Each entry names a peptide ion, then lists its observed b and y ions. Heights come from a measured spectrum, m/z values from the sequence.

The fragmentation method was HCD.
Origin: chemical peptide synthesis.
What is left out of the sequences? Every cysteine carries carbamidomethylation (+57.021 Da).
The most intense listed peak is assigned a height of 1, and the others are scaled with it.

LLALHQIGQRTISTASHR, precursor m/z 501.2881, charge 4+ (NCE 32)
	156.593 / 0.01 (y2++)
	175.119 / 0.13 (y1+)
	200.109 / 0.02 (y3++)
	227.175 / 0.18 (b2+)
	235.627 / 0.02 (y4++)
	286.151 / 0.02 (y5++)
	298.213 / 0.05 (b3+)
	312.178 / 0.04 (y2+)
	329.667 / 0.01 (y6++)
	338.711 / 0.01 (b6++)
	399.210 / 0.13 (y3+)
	405.218 / 0.01 (y11+++)
	470.247 / 0.08 (y4+)
	485.599 / 0.01 (y13+++)
	514.783 / 0.02 (y9++)
	531.285 / 0.69 (y14+++)
	548.355 / 0.01 (b5+)
	564.325 / 0.01 (b16+++)
	568.980 / 0.18 (y15+++)
	571.295 / 0.04 (y5+)
	578.813 / 0.03 (y10++)
	592.659 / 1.00 (y16+++)
	607.323 / 0.28 (y11++)
	616.367 / 0.04 (b11++)
	630.354 / 0.70 (y17+++)
	658.327 / 0.08 (y6+)
	663.865 / 0.24 (y12++)
	676.414 / 0.01 (b6+)
	716.425 / 0.02 (b13++)
	727.895 / 0.37 (y13++)
	766.949 / 0.02 (b14++)
	771.411 / 0.01 (y7+)
	796.424 / 0.15 (y14++)
	852.966 / 0.02 (y15++)
	872.458 / 0.02 (y8+)
	888.485 / 0.01 (y16++)

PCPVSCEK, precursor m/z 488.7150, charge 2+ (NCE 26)
	147.113 / 0.03 (y1+)
	258.091 / 0.52 (b2+)
	360.173 / 0.03 (y6++)
	436.186 / 0.01 (y3+)
	440.189 / 0.08 (y7++)
	523.218 / 0.07 (y4+)
	622.286 / 0.01 (y5+)
	719.339 / 1.00 (y6+)
	879.370 / 0.10 (y7+)

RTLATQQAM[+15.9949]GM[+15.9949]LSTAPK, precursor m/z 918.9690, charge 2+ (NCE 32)
	147.113 / 0.11 (y1+)
	244.166 / 1.00 (y2+)
	315.203 / 0.21 (y3+)
	371.240 / 0.06 (b3+)
	416.250 / 0.08 (y4+)
	442.277 / 0.05 (b4+)
	503.282 / 0.05 (y5+)
	537.772 / 0.14 (b10++)
	611.289 / 0.15 (b11++)
	671.383 / 0.09 (b6+)
	799.442 / 0.13 (b7+)
	820.423 / 0.05 (y8+)
	870.479 / 0.17 (b8+)
	1017.515 / 0.08 (b9+)
	1074.536 / 0.04 (b10+)
	1221.571 / 0.06 (b11+)
	1593.772 / 0.10 (b15+)

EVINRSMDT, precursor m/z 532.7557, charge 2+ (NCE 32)
	120.066 / 0.38 (y1+)
	229.118 / 0.21 (b2+)
	235.092 / 0.20 (y2+)
	418.700 / 0.03 (y7++)
	473.227 / 0.04 (b8++)
	609.266 / 0.14 (y5+)
	612.346 / 0.03 (b5+)
	699.378 / 0.03 (b6+)
	723.309 / 0.65 (y6+)
	830.419 / 0.12 (b7+)
	836.393 / 1.00 (y7+)
	935.461 / 0.06 (y8+)
	945.446 / 0.16 (b8+)

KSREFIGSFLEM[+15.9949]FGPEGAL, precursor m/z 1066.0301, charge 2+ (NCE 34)
	132.102 / 0.39 (y1+)
	203.139 / 0.17 (y2+)
	260.160 / 0.12 (y3+)
	372.235 / 0.28 (b3+)
	486.256 / 1.00 (y5+)
	501.278 / 0.21 (b4+)
	526.780 / 0.27 (b9++)
	543.277 / 0.44 (y6+)
	583.322 / 0.34 (b10++)
	647.843 / 0.39 (b11++)
	648.346 / 0.43 (b5+)
	690.346 / 0.13 (y7+)
	761.430 / 0.42 (b6+)
	818.452 / 0.24 (b7+)
	905.484 / 0.25 (b8+)
	1052.552 / 0.34 (b9+)